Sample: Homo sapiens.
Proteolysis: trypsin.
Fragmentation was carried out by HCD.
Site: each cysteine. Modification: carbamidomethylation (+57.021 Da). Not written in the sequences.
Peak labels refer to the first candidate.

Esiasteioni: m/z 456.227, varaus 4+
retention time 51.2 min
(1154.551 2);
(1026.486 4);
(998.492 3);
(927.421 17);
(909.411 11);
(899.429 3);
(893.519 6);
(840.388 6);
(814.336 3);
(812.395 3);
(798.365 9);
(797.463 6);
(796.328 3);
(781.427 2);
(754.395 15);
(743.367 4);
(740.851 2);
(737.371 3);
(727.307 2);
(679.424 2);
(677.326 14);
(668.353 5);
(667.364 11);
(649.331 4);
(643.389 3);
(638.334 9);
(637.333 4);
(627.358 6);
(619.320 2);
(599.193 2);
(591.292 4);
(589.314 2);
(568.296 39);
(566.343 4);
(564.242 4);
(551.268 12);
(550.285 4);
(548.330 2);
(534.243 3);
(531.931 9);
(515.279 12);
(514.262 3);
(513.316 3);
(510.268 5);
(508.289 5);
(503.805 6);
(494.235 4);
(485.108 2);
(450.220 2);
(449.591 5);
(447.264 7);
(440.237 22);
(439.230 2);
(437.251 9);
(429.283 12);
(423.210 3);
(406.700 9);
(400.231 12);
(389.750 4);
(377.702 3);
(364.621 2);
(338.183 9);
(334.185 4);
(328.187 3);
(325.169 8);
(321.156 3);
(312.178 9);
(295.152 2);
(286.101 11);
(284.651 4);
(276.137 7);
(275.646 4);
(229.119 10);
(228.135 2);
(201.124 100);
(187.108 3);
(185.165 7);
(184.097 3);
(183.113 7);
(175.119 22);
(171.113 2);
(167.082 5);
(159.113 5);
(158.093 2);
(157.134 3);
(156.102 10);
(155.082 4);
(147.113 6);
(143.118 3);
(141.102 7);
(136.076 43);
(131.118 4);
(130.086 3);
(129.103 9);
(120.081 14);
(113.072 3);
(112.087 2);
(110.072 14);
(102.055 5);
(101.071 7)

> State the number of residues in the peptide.
Residue count: 14.

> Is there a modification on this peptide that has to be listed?
No modification to report.

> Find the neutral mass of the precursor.
First m/z − 1.00728, then × 4: 1820.879 Da.

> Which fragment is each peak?
y1 = 175.119 | y2 = 312.178 | y3 = 440.237 | y4 = 568.296 | y4^2 = 284.651 | y5 = 667.364 | y5^2 = 334.185 | y6 = 754.395 | y6^2 = 377.702 | y11^2 = 740.851 | y11^3 = 494.235 | y12^3 = 531.931 | b2 = 229.119 | y1-NH3 = 158.093 | y2-NH3 = 295.152 | y3-NH3 = 423.210 | y4-H2O = 550.285 | y4-NH3 = 551.268 | y4-NH3^2 = 276.137 | y6-NH3 = 737.371 | a2 = 201.124 | SV-CO internal = 159.113 | SV internal = 187.108 | VQ internal = 228.135 | LDRE internal = 514.262 | DREY internal = 564.242 | Q immonium = 101.071 | E immonium = 102.055 | H immonium = 110.072 | R-NH3 immonium = 112.087 | Y immonium = 136.076

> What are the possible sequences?
DILDREYYSVQQHR
How sure: 99%